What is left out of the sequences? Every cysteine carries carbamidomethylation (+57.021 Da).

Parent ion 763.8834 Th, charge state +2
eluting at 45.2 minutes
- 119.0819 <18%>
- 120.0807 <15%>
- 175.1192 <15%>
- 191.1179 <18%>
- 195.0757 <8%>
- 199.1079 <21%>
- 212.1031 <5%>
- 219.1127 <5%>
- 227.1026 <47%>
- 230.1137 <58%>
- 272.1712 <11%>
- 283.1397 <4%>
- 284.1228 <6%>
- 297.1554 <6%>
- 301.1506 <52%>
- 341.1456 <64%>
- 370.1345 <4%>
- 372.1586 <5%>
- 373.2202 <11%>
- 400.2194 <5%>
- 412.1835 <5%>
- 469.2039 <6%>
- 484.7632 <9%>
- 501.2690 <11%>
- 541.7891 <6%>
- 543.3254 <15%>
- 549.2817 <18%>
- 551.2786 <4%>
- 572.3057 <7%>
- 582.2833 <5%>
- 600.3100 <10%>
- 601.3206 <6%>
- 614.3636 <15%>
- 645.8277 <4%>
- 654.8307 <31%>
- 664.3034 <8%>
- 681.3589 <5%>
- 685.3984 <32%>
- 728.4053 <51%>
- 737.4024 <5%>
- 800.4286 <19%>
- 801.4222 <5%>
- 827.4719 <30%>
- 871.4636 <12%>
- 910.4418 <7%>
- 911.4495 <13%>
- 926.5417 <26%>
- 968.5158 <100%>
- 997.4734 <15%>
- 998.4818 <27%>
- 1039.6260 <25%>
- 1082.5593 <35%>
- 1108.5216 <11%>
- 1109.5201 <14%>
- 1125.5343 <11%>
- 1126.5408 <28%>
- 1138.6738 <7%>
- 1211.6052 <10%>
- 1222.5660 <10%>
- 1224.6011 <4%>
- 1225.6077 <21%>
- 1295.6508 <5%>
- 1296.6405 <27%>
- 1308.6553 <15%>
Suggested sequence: AFPENPADAAGLTPR [very high]
Modified residues: none
Calculated mass: 1525.7525 Da
Share of listed intensity explained: 41%
Bonds covered: 12 of 14
Protein match: LexA repressor (lexA, Q0RDY1)
Organism: Frankia alni
Peaks accounted for:
968.52  y10+
341.15  internal PEN
1082.56  y11+
685.40  y7+
654.83  y13++
800.43  y8+
191.12  a2+
614.36  y6+
1308.66  y13+
543.33  y5+
175.12  y1+
120.08  Imm-F
871.46  y9+
373.22  y3+
272.17  y2+
1211.61  y12+
484.76  y10++
284.12  internal PAD
541.79  y11++
412.18  internal ENPA
219.11  b2+
283.14  internal NPA
645.83  y13-H2O++

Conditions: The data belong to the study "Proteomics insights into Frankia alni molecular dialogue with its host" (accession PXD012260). The sample under study is from Frankia alni ACN14a. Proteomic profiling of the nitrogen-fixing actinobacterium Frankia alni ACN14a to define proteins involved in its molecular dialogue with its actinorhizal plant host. Proteins were subjected to digestion with trypsin. Measurements were performed with Q Exactive as the instrument.